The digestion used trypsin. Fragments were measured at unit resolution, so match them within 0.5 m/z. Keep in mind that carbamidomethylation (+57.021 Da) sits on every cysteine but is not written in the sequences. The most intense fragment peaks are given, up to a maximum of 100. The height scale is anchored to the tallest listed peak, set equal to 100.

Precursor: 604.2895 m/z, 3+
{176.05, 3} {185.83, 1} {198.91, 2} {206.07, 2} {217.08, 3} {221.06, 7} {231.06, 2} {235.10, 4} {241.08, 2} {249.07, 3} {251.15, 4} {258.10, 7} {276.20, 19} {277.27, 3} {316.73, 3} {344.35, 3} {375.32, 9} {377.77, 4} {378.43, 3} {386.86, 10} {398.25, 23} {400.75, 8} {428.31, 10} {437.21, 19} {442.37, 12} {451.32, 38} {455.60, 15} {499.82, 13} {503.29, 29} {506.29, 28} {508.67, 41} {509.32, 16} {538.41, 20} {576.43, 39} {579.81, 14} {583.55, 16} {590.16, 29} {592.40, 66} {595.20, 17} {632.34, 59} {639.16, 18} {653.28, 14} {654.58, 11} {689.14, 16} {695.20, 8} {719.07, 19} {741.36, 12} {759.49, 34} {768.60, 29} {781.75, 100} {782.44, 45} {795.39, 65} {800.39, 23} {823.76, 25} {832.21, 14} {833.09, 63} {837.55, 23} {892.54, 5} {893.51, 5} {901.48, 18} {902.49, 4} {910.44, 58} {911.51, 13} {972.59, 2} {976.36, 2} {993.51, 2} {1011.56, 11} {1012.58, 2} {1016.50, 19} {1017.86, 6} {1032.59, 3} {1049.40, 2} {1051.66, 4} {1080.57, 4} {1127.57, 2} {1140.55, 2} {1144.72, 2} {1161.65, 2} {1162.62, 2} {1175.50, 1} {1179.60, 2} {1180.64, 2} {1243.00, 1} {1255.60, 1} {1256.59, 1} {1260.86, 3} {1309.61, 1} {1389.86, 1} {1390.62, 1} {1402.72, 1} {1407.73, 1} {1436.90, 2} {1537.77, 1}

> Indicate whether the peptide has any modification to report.
Nope.

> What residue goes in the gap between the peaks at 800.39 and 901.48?
It works out to 101.09, which fits threonine (T) (residue mass 101.05).

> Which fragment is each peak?
y2 or b2 276.20
y5++ 316.73
y3 375.32
y6++ 398.25
b6++ 400.75
b7-H2O++ 442.37
b7++ 451.32
y7++ 455.60
b8-H2O++ 499.82
y4 503.29
y8++ 506.29
b8++ 508.67
b4 538.41
y9++ 579.81
b9++ 590.16
y5 632.34
b5 653.28
b11++ 719.07
b12-H2O++ or y12-H2O++ 759.49
y12++ or b12++ 768.60
b6-H2O 782.44
y6 795.39
b6 800.39
b13++ 833.09
b7 901.48
b7 isotope 902.49
y7 910.44
y7 isotope 911.51
y8-H2O 993.51
y8 1011.56
y8 isotope 1012.58
b8 1016.50
b9 1179.60

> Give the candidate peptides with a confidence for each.
FKYVDFTDYEQVEK (confidence 99%)